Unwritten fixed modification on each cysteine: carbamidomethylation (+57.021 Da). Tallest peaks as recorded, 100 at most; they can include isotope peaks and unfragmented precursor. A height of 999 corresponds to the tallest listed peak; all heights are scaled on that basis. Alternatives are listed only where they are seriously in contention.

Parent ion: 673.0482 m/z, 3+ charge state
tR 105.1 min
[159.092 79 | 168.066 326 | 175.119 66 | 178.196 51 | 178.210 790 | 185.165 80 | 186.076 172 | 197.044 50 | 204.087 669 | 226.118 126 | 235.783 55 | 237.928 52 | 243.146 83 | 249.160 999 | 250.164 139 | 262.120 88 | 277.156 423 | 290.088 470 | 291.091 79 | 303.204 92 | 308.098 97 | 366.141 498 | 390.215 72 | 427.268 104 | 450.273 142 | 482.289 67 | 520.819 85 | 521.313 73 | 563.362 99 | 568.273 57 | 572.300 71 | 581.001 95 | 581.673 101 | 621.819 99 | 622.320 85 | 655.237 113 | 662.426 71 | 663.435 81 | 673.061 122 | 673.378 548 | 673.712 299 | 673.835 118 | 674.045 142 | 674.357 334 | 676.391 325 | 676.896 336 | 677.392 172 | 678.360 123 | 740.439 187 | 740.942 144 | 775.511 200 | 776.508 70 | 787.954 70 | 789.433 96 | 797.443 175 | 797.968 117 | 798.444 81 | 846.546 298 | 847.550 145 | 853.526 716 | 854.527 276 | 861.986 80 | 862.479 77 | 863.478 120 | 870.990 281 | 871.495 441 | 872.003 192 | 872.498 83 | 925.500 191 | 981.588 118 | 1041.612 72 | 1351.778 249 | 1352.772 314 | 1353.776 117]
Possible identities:
#1 YIFNKPVDGHALVIFGVK (99%)
Mods: none | Molecular formula: C98H149N23O23 | Monoisotopic mass: 2016.1197 Da | Precursor mass error: +1.5 ppm | Precursor neutral mass: 2016.123 Da
Peak annotations:
- a2+, 249.16
- y16++ 13C, 871.50
- b2+, 277.16
- y13++ 13C, 676.90
- y13++, 676.39
- y13+ 13C, 1352.77
- y8+, 846.55
- y16++, 870.99
- y13+, 1351.78
- y7+, 775.51
- y16++ 13C2, 872.00
- y14++, 740.44
- y13++ 13C2, 677.39
- y8+ 13C, 847.55
- y14++ 13C, 740.94
- y4+, 450.27
- a2+ 13C, 250.16
- b12++, 678.36
- y13+ 13C2, 1353.78
- y5+, 563.36
- b11++, 621.82
- y16+++, 581.00
- y3+, 303.20
- y10++, 520.82
- b11++ 13C, 622.32
- y16++ 13C3, 872.50
- y16-H2O++, 861.99
- internal-FNK, 390.22
- y6+, 662.43
- y7+ 13C, 776.51

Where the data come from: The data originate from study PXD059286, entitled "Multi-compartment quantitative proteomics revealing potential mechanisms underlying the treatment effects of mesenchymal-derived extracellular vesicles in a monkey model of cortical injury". The sample was sourced from Macaca mulatta. Proteins were proteolysed with trypsin. Note that the data were acquired on Orbitrap Fusion Lumos with HCD fragmentation.